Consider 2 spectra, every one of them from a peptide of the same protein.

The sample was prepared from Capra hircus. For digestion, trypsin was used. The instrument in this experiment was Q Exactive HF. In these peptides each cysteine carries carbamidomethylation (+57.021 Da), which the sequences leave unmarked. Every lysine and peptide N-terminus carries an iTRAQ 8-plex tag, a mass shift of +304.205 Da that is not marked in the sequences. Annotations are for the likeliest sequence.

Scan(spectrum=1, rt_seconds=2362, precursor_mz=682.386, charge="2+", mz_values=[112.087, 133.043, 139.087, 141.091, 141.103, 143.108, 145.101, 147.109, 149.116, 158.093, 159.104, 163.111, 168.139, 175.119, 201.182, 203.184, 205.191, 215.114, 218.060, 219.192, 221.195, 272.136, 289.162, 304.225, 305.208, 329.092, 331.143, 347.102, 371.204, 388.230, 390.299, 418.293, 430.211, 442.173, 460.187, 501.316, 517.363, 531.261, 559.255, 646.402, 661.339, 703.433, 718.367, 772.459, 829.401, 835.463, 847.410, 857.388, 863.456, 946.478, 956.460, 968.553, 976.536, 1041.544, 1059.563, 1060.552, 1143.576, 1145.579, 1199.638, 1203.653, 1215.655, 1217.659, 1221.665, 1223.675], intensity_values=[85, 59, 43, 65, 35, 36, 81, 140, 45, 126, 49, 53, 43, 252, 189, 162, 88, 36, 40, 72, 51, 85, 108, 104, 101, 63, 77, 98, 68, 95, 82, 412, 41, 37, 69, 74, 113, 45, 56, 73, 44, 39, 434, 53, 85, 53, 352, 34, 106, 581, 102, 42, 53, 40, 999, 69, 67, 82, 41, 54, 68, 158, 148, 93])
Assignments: 175.119 (y(1)), 289.162 (y(3)), 388.230 (y(4)), 501.316 (y(5)), 661.339 (y(6)), 718.367 (y(7)), 847.410 (y(8)), 946.478 (y(9)), 418.293 (b(1)), 517.363 (b(2)), 646.402 (b(3)), 703.433 (b(4)), 863.456 (b(5)), 976.536 (b(6)), 158.093 (y(1)-NH3), 215.114 (y(2)-NH3), 272.136 (y(3)-NH3), 371.204 (y(4)-NH3), 829.401 (y(8)-H2O), 390.299 (a(1)), 835.463 (a(5)), 218.060 (internal GC), 329.092 (internal EGC-H2O), 331.143 (internal GCL), 347.102 (internal EGC), 430.211 (internal GCLV), 460.187 (internal EGCL), 112.087 (imm R-NH3), 133.043 (imm C(cam))
Call: LVEGCLVGGR [99%]

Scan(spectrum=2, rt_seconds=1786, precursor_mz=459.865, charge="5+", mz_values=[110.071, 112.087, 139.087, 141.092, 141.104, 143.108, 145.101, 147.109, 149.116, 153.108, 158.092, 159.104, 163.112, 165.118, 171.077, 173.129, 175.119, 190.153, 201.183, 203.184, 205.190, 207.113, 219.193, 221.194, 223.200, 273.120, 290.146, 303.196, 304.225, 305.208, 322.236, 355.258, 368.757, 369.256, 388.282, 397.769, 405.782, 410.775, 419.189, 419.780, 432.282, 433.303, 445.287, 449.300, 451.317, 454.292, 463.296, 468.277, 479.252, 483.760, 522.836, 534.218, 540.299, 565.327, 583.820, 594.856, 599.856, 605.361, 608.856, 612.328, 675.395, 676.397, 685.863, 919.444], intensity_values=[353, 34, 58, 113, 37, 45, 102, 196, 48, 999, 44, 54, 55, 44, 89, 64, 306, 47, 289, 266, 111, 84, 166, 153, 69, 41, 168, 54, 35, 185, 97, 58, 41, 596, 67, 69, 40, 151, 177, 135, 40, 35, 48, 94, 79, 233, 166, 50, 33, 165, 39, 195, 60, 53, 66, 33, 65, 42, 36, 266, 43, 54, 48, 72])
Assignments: 175.119 (y(1)), 290.146 (y(2)), 419.189 (y(3)), 534.218 (y(4)), 483.760 (y(5)^2), 540.299 (y(6)^2), 583.820 (y(7)^2), 612.328 (y(8)^2), 685.863 (y(9)^2), 369.256 (b(1)^2), 419.780 (b(2)^2), 463.296 (b(3)^2), 608.856 (b(6)^2), 158.092 (y(1)-NH3), 273.120 (y(2)-NH3), 410.775 (b(2)-H2O^2), 454.292 (b(3)-H2O^2), 599.856 (b(6)-H2O^2), 112.087 (imm R-NH3)
Call: KTSFGSLKDEDR [99%]

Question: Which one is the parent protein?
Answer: NADH dehydrogenase [ubiquinone] flavoprotein 1, mitochondrial (NDUFV1, A0A8C2RPN0).

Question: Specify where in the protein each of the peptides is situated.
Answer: KTSFGSLKDEDR (29-40), LVEGCLVGGR (138-147).

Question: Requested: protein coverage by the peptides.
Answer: 22 out of 761 residues (3%).